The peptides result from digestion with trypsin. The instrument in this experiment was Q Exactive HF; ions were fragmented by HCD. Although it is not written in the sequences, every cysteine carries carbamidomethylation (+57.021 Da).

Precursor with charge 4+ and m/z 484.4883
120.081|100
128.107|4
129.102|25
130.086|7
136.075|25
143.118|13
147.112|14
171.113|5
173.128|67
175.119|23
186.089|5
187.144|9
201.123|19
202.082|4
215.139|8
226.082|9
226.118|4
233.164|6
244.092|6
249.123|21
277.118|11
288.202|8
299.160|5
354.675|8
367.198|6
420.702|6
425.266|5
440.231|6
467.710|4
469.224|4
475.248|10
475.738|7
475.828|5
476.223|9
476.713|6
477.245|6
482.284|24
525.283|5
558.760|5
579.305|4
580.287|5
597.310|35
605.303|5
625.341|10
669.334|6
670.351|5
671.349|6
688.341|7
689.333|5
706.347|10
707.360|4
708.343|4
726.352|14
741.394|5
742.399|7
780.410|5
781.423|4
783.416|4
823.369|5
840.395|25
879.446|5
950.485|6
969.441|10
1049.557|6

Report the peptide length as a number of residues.
16 residues in total.

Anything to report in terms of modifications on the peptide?
Yes. Reportable: deamidation on N12.

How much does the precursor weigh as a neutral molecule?
With 1.00728 as the proton mass, (m/z − 1.00728) × 4 = 1933.924 Da.

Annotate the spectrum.
175.119 -> y_1 +R, 288.202 -> y_2 +I, 425.266 -> y_3 +H, 482.284 -> y_4 +G, 597.310 -> y_5 +N(+0.98), 299.160 -> y_5 2+, 726.352 -> y_6 +E, 840.395 -> y_7 +N, 420.702 -> y_7 2+, 969.441 -> y_8 +E, 558.760 -> y_9 2+ +F, 202.082 -> b_2 +SN, 477.245 -> b_4 +KF, 605.303 -> b_5 +Q, 706.347 -> b_6 +T, 580.287 -> y_5-NH3, 708.343 -> y_6-H2O, 354.675 -> y_6-H2O 2+, 823.369 -> y_7-NH3, 476.223 -> y_8-H2O 2+, 476.713 -> y_8-NH3 2+, 688.341 -> b_6-H2O, 689.333 -> b_6-NH3, 475.248 -> b_8-NH3 2+, 187.144 -> internal TL-CO, 215.139 -> internal TL, 226.082 -> internal EN-H2O, 244.092 -> internal EN, 249.123 -> internal FE-CO, 277.118 -> internal FE, 120.081 -> immonium F

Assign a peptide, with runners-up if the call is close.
{"SNKFQTLFENEN(+0.98)GHIR": "99%"}

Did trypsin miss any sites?
Uncut after K3; total 1.

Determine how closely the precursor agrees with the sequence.
Computed m/z 484.4893, giving -2.1 ppm error.

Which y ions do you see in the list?
y1, y2, y3, y4, y5, y6, y7, y8 and y9.

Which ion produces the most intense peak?
You are looking at immonium F at m/z 120.081, which corresponds to the immonium ion of phenylalanine.